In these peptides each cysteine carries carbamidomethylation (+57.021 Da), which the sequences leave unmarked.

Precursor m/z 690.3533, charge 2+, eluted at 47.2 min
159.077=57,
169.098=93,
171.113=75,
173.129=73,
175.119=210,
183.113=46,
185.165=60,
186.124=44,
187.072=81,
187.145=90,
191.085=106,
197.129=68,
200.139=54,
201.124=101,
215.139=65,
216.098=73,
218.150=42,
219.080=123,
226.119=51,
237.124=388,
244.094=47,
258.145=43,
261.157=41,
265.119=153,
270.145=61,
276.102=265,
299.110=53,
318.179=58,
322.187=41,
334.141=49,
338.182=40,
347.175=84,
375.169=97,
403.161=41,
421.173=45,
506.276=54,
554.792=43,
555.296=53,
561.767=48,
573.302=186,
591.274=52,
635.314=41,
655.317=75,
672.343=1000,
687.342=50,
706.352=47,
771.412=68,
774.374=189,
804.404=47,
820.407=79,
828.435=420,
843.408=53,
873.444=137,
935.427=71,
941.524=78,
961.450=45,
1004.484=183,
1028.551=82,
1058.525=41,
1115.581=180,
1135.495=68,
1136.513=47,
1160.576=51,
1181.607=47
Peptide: TYSSLGVPASGNAR, 99%
PTMs: none
Calculated monoisotopic mass: 1378.6841 Da
Precursor error: +5.8 ppm
Matched intensity: 52%
Bonds covered: 7 of 13
Measured neutral mass: 1378.692 Da
Peptide ends: one end was not made by the enzyme
Residues the ladder does not order: T1-Y2, P8-A13
Annotation: 159.077 [AS internal] | 169.098 [PA internal] | 171.113 [LG internal] | 173.129 [SL-CO internal] | 175.119 [y1] | 183.113 [SL-H2O internal] | 197.129 [VP internal] | 201.124 [SL internal] | 216.098 [ASG internal] | 237.124 [a2] | 258.145 [SLG internal] | 265.119 [b2] | 334.141 [b3-H2O] | 421.173 [b4-H2O] | 591.274 [b6-H2O] | 655.317 [y7-NH3] | 672.343 [y7] | 771.412 [y8] | 828.435 [y9] | 941.524 [y10] | 1028.551 [y11] | 1115.581 [y12]

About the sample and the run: Digestion of the proteins employed trypsin. The mass spectrometer was Q Exactive.